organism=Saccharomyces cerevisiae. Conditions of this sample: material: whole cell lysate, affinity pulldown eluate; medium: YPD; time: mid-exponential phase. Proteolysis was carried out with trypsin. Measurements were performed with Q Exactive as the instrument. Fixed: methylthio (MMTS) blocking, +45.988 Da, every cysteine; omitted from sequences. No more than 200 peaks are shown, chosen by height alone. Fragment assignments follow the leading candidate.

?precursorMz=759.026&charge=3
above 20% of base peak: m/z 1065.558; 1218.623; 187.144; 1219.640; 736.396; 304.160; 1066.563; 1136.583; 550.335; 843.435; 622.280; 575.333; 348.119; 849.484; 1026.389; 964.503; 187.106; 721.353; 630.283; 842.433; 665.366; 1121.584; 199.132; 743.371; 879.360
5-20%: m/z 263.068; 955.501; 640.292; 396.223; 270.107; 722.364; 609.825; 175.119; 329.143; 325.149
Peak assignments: 175.119 y1 +R, 550.335 y4 +YLV, 665.366 y5 +D, 736.396 y6 +A, 849.484 y7 +L, 964.503 y8 +D, 1065.558 y9 +T, 1136.583 y10 +A, 348.119 b3 +M(+15.99)EA, 879.360 b8, 1026.389 b9 +M(+15.99), 1066.563 y9 13C
Sequences that fit:
  M(+15.99)EAALTMDM(+15.99)LATDLADYLVR (confidence 80%)
  M(+15.99)EAALTM(+15.99)DMLATDLADYLVR (confidence 10%)
  MEAALTM(+15.99)DM(+15.99)LATDLADYLVR (confidence 10%)
Protein match: Argininosuccinate lyase (ARG4, P04076); Protein positions: 362-381; Species: Saccharomyces cerevisiae; Observed mass: 2274.056 Da